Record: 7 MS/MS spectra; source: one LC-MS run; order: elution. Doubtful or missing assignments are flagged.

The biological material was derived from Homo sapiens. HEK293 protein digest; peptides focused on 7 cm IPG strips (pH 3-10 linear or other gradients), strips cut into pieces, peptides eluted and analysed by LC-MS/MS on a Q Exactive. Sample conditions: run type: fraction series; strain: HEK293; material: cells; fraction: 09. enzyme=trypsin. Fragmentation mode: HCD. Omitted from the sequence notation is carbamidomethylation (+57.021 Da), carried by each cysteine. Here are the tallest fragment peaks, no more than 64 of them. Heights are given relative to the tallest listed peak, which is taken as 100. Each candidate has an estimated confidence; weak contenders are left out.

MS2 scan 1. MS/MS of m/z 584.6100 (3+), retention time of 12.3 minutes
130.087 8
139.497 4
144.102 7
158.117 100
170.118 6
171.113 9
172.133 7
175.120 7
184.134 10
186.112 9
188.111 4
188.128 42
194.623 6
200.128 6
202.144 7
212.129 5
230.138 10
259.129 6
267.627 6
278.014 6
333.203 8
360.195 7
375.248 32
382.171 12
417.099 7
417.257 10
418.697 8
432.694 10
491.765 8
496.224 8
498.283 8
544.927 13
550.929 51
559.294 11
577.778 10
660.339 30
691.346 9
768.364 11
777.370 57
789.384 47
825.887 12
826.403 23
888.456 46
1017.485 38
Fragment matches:
171.11,a2
175.12,y1
360.20,y3
432.69,b8++
550.93,y15+++
559.29,y5
577.78,y10++
660.34,y6
691.35,y12++
768.36,y14-H2O++
777.37,y14++
789.38,y7
825.89,y15++
888.46,y8
1017.49,y9
Putative IDs:
1. TPGN(+0.98)NLHEVETAQGQR: 70%
2. TPGNN(+0.98)LHEVETAQGQR: 15%
Source protein: Probable RNA-binding protein EIF1AD (EIF1AD, Q8N9N8); Measured neutral mass: 1750.808 Da

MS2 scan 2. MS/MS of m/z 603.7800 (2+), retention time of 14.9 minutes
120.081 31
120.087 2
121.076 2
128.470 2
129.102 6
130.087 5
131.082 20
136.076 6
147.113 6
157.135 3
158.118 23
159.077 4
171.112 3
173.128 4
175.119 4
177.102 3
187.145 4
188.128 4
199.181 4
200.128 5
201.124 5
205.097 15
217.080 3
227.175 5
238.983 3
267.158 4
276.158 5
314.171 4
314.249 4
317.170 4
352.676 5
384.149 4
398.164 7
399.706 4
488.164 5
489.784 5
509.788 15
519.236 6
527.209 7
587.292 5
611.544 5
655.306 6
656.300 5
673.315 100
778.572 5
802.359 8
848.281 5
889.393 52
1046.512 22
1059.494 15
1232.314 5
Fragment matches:
120.08,imm. F
129.10,y1-H2O
130.09,y1-NH3
147.11,y1
171.11,internal GI
173.13,internal IS-CO
177.10,a2
201.12,internal IS
205.10,b2
217.08,internal SE
276.16,y2
398.16,internal EPGN
519.24,y4
527.21,internal PGNQ(+0.98)E
655.31,y6-H2O
656.30,y6-NH3
673.32,y6
802.36,b8
889.39,y8
1059.49,y10
Putative IDs:
1. FGISEPGNQ(+0.98)EK: 55%
2. FGISEPGN(+0.98)QEK: 35%
Measured neutral mass: 1205.545 Da

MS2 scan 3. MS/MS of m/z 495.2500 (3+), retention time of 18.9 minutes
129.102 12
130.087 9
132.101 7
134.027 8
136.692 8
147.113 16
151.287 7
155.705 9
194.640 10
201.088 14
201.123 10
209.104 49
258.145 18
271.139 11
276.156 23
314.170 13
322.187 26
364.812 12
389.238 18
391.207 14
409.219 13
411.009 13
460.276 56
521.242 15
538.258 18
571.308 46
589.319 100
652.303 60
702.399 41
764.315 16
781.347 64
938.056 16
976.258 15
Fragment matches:
129.10,y1-H2O
130.09,y1-NH3
147.11,y1
201.09,internal EA
201.12,internal LS
209.10,b2
258.15,y2-H2O
276.16,y2
314.17,internal LEA
322.19,b3
389.24,y3
391.21,b4-H2O
409.22,b4
460.28,y4
538.26,b5
571.31,y5-H2O
589.32,y5
652.30,b6
702.40,y6
764.32,b7-NH3
781.35,b7
Putative IDs:
1. AHLSENELEALEK at M+1: 90%
Calculated monoisotopic mass: 1481.7362 Da; Source protein: RNA-binding protein 10 (RBM10, P98175); Measured neutral mass: 1482.728 Da (M+1 peak)

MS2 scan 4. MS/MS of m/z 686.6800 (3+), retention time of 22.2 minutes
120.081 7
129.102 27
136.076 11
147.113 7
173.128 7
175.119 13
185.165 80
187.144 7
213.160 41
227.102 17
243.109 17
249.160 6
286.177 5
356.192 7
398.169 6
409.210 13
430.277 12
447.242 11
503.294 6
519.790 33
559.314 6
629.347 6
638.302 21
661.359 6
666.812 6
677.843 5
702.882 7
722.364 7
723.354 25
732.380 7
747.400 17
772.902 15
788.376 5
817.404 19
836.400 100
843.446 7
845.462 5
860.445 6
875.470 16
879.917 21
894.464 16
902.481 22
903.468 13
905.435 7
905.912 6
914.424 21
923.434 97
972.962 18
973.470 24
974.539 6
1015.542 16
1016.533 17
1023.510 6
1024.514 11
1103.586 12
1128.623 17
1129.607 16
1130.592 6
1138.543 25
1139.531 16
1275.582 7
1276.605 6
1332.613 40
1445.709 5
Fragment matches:
120.08,imm. F
175.12,y1
185.17,a2
213.16,b2
227.10,internal PE
430.28,y4
559.31,y5
638.30,y11++
666.81,y12++
723.35,y13++
747.40,y7
836.40,y15++
879.92,y16++
894.46,y8
902.48,b9-H2O
914.42,y17-H2O++
923.43,y17++
972.96,y18++
973.47,y18++ M+1
1023.51,y9
1138.54,y10
1275.58,y11
1332.61,y12
1445.71,y13
Putative IDs:
1. LVSSPELGHDEFSTQ(+0.98)ALAR: 99%
Calculated monoisotopic mass: 2057.0065 Da; Source protein: Spectrin beta chain, non-erythrocytic 2 (SPTBN2, O15020); Measured neutral mass: 2057.018 Da

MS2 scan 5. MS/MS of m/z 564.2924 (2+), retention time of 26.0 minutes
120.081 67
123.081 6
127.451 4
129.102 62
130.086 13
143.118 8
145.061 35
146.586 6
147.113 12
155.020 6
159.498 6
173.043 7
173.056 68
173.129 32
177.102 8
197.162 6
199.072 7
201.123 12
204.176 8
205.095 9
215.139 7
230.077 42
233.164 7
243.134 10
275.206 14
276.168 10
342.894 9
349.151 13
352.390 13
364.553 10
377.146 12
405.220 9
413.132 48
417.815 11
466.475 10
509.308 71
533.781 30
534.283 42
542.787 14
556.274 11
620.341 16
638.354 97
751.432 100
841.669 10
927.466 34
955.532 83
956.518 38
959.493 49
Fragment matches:
120.08,imm. F
129.10,y1-H2O
130.09,y1-NH3
145.06,a1
147.11,y1
173.06,b1
177.10,internal GF-CO
205.10,internal GF
215.14,internal LE-CO
230.08,b2
243.13,internal LE
275.21,y2
349.15,a3
377.15,b3
509.31,y4
620.34,y5-H2O
638.35,y5
751.43,y6
955.53,y8
Putative IDs:
1. (+43.01)-EGFLESFKK: 99%
Calculated monoisotopic mass: 1126.5659 Da; Source protein: Mitochondrial inner membrane protein OXA1L (OXA1L, Q15070); Measured neutral mass: 1126.570 Da

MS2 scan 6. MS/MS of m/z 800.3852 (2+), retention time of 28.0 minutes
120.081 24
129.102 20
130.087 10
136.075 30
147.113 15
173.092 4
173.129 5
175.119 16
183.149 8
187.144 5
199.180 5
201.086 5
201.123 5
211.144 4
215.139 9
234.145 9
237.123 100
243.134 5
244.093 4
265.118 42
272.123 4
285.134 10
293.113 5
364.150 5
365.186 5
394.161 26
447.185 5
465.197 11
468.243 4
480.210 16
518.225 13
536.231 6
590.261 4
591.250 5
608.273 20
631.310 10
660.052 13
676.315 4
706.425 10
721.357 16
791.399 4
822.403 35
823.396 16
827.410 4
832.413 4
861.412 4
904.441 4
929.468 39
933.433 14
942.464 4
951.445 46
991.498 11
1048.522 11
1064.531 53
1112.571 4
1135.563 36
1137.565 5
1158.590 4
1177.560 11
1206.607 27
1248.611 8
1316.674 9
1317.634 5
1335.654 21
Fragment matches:
129.10,y1-H2O
130.09,y1-NH3
136.08,imm. Y
147.11,y1
173.09,internal EA-CO
187.14,internal TI-CO
201.09,internal EA
215.14,internal TI
234.15,y2
237.12,a2
243.13,internal LE
244.09,internal QN(+0.98)
265.12,b2
272.12,internal EAA
293.11,internal YE
364.15,internal YEA
365.19,y3
394.16,b3
447.19,b4-H2O
465.20,b4
480.21,y4
518.23,b5-H2O
536.23,b5
590.26,y5-H2O
591.25,y5-NH3
608.27,y5
631.31,b6-H2O
721.36,y6
822.40,y7
933.43,y8-H2O
951.45,y8
1064.53,y9
1135.56,y10
1206.61,y11
1317.63,y12-H2O
1335.65,y12
Putative IDs:
1. TYEAALETIQN(+0.98)MSK: 99%
Calculated monoisotopic mass: 1598.7498 Da; Source protein: 26S proteasome non-ATPase regulatory subunit 11 (PSMD11, O00231); Measured neutral mass: 1598.756 Da

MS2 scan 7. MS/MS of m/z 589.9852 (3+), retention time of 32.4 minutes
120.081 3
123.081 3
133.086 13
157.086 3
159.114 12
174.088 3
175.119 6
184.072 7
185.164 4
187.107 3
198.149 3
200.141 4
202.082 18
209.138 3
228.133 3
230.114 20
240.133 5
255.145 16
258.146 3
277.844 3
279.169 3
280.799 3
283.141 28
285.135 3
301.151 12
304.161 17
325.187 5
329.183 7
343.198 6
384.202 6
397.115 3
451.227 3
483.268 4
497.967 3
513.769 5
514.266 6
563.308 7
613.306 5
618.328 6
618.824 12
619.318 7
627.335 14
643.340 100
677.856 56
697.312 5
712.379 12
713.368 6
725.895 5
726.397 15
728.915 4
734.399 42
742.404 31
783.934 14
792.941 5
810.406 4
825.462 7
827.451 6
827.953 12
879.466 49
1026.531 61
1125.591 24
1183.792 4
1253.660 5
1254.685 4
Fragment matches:
120.08,imm. F
159.11,internal SV-CO
174.09,a2
175.12,y1
184.07,b2-H2O
187.11,internal SV
202.08,b2
228.13,internal QV
230.11,internal TQ
283.14,b3-H2O
285.14,internal FH
301.15,b3
304.16,y2
325.19,internal ITQ-H2O
329.18,internal TQV
343.20,internal ITQ
384.20,internal VFH
483.27,internal VFHV
513.77,b9++
563.31,b10++
618.33,y10-H2O++
618.82,y10-NH3++
627.34,y10++
643.34,b6
677.86,y11++
725.90,y12-NH3++
734.40,y12++
742.40,b7
783.93,y13++
827.45,y14++
879.47,y7
1026.53,b9
1125.59,b10
1253.66,y10
Putative IDs:
1. (+43.01)-ASVITQVFHVPLEER: 99%
Calculated monoisotopic mass: 1766.9315 Da; Source protein: Vigilin (HDLBP, Q00341); Measured neutral mass: 1766.934 Da